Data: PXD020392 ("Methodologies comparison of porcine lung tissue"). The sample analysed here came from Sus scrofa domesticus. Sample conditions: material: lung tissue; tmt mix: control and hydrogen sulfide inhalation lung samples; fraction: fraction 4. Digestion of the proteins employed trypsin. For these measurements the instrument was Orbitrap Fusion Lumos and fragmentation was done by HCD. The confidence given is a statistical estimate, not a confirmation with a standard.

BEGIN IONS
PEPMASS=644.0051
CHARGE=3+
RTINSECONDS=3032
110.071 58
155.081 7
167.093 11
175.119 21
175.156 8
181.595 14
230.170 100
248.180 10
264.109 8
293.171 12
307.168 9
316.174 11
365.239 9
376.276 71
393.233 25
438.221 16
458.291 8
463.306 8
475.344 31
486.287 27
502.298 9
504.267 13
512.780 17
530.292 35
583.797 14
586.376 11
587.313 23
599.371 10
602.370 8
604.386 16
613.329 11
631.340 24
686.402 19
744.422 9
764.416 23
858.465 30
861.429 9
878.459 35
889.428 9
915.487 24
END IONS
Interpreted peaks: 230.170 tag ion | 376.276 y1 | 110.071 H immonium | 878.459 y5 | 530.292 b2 | 475.344 y2 | 858.465 b5 | 393.233 b1 | 631.340 b3 | 915.487 b6 | 764.416 y4 | 604.386 y3 | 583.797 b8^2 | 613.329 b3-18 | 586.376 y3-18 | 316.174 b3^2 | 861.429 y5-17 | 307.168 b3-18^2 | 365.239 a1 | 502.298 a2 | 744.422 b4
Match: [TMT6plex]-YHTINGHNC[Carbamidomethyl]EVK[TMT6plex] (confident, 99%)
PTMs: a TMT 6/10/11-plex tag on the N-terminus, carbamidomethylation on C9 and a TMT 6/10/11-plex tag on K12; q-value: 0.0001; Observed mass: 1928.993 Da